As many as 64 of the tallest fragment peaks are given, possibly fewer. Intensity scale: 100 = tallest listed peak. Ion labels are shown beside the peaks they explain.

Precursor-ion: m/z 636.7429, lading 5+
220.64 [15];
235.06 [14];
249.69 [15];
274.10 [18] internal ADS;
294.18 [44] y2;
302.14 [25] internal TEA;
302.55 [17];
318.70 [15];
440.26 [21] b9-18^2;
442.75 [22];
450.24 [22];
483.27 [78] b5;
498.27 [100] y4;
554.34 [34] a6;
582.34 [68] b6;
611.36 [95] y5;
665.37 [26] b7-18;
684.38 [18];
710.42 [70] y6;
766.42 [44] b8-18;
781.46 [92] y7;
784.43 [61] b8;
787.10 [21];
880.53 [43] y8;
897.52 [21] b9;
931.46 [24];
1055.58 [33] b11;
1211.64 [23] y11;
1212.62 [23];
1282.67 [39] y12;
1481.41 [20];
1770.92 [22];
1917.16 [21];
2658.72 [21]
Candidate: RTGPAVTTLSAVTEAESLIADSEVAVIGFFK, strong
Modifications: none
Monoisotopic mass: 3178.6762 Da
Precursor mass error: +0.6 ppm
Intensity explained: 76%
Bond coverage: 13 of 30
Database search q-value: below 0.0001

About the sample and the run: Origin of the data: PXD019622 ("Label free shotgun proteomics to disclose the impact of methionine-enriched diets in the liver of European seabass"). Sample origin: Dicentrarchus labrax. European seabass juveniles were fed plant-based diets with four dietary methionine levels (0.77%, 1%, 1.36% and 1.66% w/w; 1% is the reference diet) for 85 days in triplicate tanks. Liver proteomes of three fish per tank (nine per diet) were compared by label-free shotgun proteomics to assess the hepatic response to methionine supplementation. The sample: material: liver; time: 85 days of feeding. Proteins were cut into peptides with trypsin. Data were collected on Q Exactive.